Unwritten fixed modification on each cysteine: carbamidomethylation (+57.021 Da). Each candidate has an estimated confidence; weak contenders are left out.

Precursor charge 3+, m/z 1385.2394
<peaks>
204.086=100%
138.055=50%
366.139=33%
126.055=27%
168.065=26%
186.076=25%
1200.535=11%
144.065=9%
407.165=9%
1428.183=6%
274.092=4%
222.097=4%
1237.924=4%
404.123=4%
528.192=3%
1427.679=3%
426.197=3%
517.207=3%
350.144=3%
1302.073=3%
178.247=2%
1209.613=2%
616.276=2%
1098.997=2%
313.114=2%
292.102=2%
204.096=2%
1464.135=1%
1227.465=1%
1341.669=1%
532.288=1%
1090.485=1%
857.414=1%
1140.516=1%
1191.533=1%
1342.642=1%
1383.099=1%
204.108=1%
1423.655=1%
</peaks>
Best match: DQCIVDDITYNVN[Glycan:HexNAc5Hex4NeuAc1]DTFHK picked at isotope +2 (prob. 90%)
Elemental formula: C169H263N31O87S; Calculated monoisotopic mass: 4150.6829 Da; Backbone bonds with an ion: 4 of 17; Organism: Homo sapiens; Measured neutral mass: 4152.696 Da (M+2 peak); Order not fixed by the main ion series: D1-C3, D6-D14, T15-K18
Fragment annotation: 138.06 = HexNAc fragment oxonium, 144.07 = HexNAc fragment oxonium, 168.07 = HexNAc-2H2O oxonium, 186.08 = HexNAc-H2O oxonium, 204.09 = HexNAc oxonium, 274.09 = NeuAc-H2O oxonium, 292.10 = NeuAc oxonium, 366.14 = HexHexNAc oxonium, 404.12 = b3, 517.21 = b4, 528.19 = Hex2HexNAc oxonium, 532.29 = y4, 616.28 = b5, 1099.00 = Y0^2+, 1200.54 = Y1^2+, 1302.07 = Y2^2+, 1383.10 = Y3^2+, 1464.14 = Y4^2+

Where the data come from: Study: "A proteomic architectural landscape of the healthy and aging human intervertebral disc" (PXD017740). Organism: Homo sapiens. Spatial proteomics of human lumbar intervertebral discs from a young and an aged cadaver, sampling 11 locations (outer and inner annulus fibrosus, nucleus pulposus and transition zone) across three disc levels to build a reference proteome and describe age-related changes. Sample conditions: material: intervertebral disc; extract: 4M guanidine hydrochloride extract, tryptic peptides; fraction: high pH reversed-phase fraction 2. Proteins were digested with trypsin. The fragmentation method was HCD, and the measurements were made on Orbitrap Fusion Lumos.